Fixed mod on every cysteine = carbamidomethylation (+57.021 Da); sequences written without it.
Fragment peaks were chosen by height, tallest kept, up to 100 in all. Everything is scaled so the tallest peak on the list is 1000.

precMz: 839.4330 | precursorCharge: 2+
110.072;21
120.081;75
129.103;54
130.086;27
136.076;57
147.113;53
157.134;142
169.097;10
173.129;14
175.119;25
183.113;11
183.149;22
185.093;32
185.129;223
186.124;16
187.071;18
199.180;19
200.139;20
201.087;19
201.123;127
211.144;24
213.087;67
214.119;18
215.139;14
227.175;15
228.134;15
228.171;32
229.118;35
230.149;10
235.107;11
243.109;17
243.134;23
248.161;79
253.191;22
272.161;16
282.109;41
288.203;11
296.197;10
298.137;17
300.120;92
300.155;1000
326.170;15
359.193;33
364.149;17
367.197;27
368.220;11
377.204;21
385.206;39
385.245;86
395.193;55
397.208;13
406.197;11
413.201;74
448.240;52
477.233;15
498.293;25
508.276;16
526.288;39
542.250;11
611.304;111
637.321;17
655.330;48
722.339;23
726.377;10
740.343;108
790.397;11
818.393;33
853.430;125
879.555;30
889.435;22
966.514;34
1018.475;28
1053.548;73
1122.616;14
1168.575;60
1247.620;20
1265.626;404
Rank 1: LADLPDSIIEYAETK
Confidence: near certain, 99%
Modifications: none
Molecular formula: C75H120N16O27
Theoretical neutral mass: 1676.8509 Da
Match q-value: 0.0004
Protein match: DNA mismatch repair protein Msh2 (LOC118281754, A0A9R0DK74)
Position in protein: 831-845
Species: Spodoptera frugiperda
Precursor neutral mass: 1676.851 Da
Order not fixed by the main ion series: L1-A2
Assignments: b3 = 300.155 | y11 = 1265.626 | b2 = 185.129 | a2 = 157.134 | int. SI = 201.123 | y7 = 853.430 | y5 = 611.304 | y6 = 740.343 | int. PDS = 300.120 | y2 = 248.161 | int. LPDS = 413.201 | y9 = 1053.548 | int. PD = 213.087 | y10 = 1168.575 | Imm-Y = 136.076 | y1-H2O = 129.103 | y1 = 147.113 | y4 = 448.240 | int. PDSIIE = 655.330 | int. PDS-H2O = 282.109 | int. PDSII = 526.288 | int. DL = 229.118 | y8 = 966.514 | y3-H2O = 359.193 | int. PD-CO = 185.093 | y1-NH3 = 130.086 | int. LP = 211.144 | int. IE = 243.134 | y6-H2O = 722.339 | int. LP-CO = 183.149 | y3 = 377.204 | y11-H2O = 1247.620 | int. AE = 201.087 | int. II-CO = 199.180 | int. AD = 187.071 | int. EYA = 364.149 | a3 = 272.161 | int. DLP = 326.170 | int. II = 227.175 | int. IEYA = 477.233 | int. IE-CO = 215.139 | int. SI-CO = 173.129 | int. ADLP = 397.208 | int. IEY = 406.197 | int. SI-H2O = 183.113 | int. YA = 235.107 | y2-H2O = 230.149

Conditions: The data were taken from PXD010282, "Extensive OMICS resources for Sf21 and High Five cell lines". The study covers Spodoptera frugiperda and Trichoplusia ni. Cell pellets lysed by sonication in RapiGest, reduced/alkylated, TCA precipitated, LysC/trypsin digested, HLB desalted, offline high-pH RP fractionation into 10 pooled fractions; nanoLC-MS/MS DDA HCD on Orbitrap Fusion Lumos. The proteins were cleaved with trypsin. Multiply charged fragments may be listed at their singly charged m/z, since the data were charge-deconvoluted.